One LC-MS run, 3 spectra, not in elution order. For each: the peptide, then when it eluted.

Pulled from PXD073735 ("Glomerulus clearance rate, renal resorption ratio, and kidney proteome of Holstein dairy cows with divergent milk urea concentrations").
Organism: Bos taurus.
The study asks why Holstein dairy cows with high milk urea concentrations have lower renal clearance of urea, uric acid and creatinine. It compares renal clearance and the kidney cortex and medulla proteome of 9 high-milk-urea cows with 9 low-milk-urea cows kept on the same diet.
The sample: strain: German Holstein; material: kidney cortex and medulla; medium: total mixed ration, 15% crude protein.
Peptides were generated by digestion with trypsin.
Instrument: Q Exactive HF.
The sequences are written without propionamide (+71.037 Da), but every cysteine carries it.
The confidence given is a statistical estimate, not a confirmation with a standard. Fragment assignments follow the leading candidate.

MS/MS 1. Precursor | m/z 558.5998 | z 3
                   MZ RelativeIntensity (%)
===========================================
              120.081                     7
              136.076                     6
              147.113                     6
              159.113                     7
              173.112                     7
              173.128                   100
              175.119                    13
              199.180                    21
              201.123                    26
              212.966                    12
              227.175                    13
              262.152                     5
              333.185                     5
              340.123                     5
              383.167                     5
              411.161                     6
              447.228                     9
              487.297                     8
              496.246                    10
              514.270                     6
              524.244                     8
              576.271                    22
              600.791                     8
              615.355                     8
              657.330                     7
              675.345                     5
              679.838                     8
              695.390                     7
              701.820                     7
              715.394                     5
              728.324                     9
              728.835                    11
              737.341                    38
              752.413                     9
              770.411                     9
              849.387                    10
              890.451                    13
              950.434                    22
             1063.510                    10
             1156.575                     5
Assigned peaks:
175.119 → y1+
262.152 → y2+
333.185 → y3+
447.228 → y4+
576.271 → y5+
675.345 → y6+
849.387 → y7+
950.434 → y8+
1063.510 → y9+
600.791 → y10++
701.820 → y12++
737.341 → y13++
201.123 → b2+
657.330 → y6-H2O+
728.324 → y13-H2O++
728.835 → y13-NH3++
173.128 → a2+
340.123 → int SDH
411.161 → int ASDH
First choice: SLASDHLTCVENASR
Estimated confidence: high
Retention time: 35.7 min

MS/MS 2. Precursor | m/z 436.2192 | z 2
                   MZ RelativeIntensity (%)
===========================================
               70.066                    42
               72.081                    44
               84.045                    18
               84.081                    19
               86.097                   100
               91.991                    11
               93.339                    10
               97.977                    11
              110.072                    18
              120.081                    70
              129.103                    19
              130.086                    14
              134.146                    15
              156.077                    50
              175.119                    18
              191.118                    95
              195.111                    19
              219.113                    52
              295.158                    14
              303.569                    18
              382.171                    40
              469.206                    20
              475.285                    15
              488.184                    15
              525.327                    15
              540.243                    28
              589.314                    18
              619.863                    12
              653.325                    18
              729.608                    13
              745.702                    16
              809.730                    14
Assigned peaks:
156.077 → y1+
382.171 → y3+
469.206 → y4+
540.243 → y5+
653.325 → y6+
219.113 → b2+
191.118 → a2+
70.066 → imm P
84.045 → imm E-H2O
86.097 → imm L/I
110.072 → imm H
120.081 → imm F
First choice: AFLASPEH
Estimated confidence: high
Retention time: 33.7 min

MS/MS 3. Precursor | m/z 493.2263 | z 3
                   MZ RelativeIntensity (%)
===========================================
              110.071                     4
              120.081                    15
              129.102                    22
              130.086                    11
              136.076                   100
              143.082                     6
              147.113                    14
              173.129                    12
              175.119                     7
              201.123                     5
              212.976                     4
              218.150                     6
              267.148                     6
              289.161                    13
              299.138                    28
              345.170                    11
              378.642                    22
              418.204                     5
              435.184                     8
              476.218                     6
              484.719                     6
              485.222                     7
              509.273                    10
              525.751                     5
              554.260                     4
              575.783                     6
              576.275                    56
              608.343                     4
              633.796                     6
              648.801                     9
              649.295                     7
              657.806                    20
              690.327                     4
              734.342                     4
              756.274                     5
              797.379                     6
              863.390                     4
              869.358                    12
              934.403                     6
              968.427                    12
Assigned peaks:
175.119 → y1+
289.161 → y2+
418.204 → y3+
345.170 → y5++
476.218 → y7++
525.751 → y8++
576.275 → y9++
657.806 → y10++
934.403 → y7-NH3+
648.801 → y10-H2O++
649.295 → y10-NH3++
299.138 → a2+
173.129 → int TV-CO
201.123 → int TV
120.081 → imm F
136.076 → imm Y
First choice: YYTVFDRDQ[+0.9840]NR
Estimated confidence: fairly high
Alternative assignments: YYTVFDRDQN[+0.9840]R - very low
Too few site-determining ions to place the modification firmly.
Retention time: 39.4 min